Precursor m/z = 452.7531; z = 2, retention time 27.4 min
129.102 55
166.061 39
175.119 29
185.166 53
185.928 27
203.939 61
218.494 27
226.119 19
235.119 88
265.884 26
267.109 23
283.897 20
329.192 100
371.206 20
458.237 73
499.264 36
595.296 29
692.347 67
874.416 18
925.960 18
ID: IVPHEPGR
Confidence in the match: 0.99
Mods: none | Precursor mass error: -1.1 ppm | Protein match: NmrA-like domain-containing protein (KXV57_008652, A0A8H4IEG9)
Peak labels:
m/z 175.119: y1+
m/z 185.166: a2+
m/z 235.119: int PH
m/z 267.109: int HE
m/z 329.192: y3+
m/z 458.237: y4+
m/z 595.296: y5+
m/z 692.347: y6+

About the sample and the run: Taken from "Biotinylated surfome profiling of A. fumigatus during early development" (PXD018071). Taxonomy: Aspergillus fumigatus CEA10. Digestion protease: trypsin. Spectra from Q Exactive HF.